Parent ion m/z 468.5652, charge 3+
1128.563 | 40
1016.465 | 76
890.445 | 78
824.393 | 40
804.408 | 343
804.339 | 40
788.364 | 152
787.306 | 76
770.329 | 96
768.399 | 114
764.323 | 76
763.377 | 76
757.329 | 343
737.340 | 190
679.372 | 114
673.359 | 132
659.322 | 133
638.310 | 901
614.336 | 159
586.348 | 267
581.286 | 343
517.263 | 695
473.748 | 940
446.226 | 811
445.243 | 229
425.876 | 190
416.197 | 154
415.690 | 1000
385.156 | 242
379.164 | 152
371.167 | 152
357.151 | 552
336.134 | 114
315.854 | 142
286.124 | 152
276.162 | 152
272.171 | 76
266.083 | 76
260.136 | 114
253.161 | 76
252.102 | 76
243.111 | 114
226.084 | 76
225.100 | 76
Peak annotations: y5 = 586.348, y8++ = 445.243, y9++ = 473.748, y10++ = 517.263, y11++ = 581.286, y12++ = 638.310, y12+++ = 425.876, b3 = 243.111, b4 = 371.167, b3-H2O = 225.100, b3-NH3 = 226.084
Proposed sequence: GANQSGMTAPGTRR
Estimated confidence: strong, 90%
Runners-up: n/a
Calculated monoisotopic mass: 1402.6735 Da
Intensity explained: 39%
Backbone bonds with an ion: 6 of 13
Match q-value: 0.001
Precursor neutral mass: 1402.674 Da

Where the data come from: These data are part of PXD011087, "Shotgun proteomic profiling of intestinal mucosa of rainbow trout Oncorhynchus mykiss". Origin (species): Oncorhynchus mykiss. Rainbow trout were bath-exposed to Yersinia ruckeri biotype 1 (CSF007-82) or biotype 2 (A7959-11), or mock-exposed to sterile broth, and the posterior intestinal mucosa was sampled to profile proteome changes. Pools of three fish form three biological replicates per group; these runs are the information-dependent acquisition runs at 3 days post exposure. Conditions of this sample: material: posterior intestinal mucosa; treatment: Yersinia ruckeri biotype 1 (CSF007-82) bath exposure; time: 3 days post exposure; extract: FASP tryptic digest. Protease used: trypsin. The measurements were made on TripleTOF 5600.